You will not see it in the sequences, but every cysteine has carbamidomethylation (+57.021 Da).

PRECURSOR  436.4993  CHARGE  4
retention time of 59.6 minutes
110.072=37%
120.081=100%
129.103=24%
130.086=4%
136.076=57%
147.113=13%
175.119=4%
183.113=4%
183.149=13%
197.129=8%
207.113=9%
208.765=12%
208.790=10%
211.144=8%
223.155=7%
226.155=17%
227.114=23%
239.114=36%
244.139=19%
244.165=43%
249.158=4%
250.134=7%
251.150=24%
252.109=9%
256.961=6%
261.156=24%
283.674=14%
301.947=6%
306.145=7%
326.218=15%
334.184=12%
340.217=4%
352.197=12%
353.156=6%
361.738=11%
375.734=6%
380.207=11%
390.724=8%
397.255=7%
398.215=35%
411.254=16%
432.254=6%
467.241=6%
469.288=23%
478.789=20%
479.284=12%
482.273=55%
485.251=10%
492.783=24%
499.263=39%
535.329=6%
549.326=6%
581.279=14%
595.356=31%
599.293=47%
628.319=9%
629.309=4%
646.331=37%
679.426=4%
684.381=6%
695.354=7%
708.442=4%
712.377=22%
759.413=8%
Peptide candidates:
  SRPKPLAAYLFTHNK, 0.99
Mods: none
Formula: C81H127N23O20
Monoisotopic mass: 1741.9628 Da
Precursor error: +3.0 ppm
Share of listed intensity explained: 59%
Bonds covered: 12 of 14
Order not fixed by the main ion series: S1-R2, P3-K4
Annotated peaks:
mz,ion
110.072,Imm-H
120.081,Imm-F
129.103,y1-H2O+
130.086,y1-NH3+
136.076,Imm-Y
147.113,y1+
183.149,internal PL-CO
211.144,internal PL
226.155,internal PK
227.114,b2-NH3+
239.114,internal TH
244.139,b2+
250.134,y4++
252.109,internal HN
261.156,y2+
283.674,b5++
306.145,internal AAY
340.217,b6++
353.156,internal THN
375.734,b7++
380.207,y6++
398.215,y3+
411.254,b8++
469.288,b4+
492.783,b9++
499.263,y4+
549.326,b10++
628.319,y5-H2O+
629.309,y5-NH3+
646.331,y5+
679.426,b6+
759.413,y6+
Apparently also in the isolation window: HLFSNLITHPK/3 at m/z 436.25, with y2+ 244.165, b2+ 251.150, y4+ 482.273, b4+ 485.251, y5+ 595.356, b5+ 599.293, y6+ 708.442, b6+ 712.377

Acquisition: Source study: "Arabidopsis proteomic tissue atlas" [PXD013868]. The sample was obtained from Arabidopsis thaliana. Sample conditions: strain: Columbia-0; genotype: wild type. Protease for the digest: trypsin. Fragmentation: HCD; instrument: Q Exactive HF.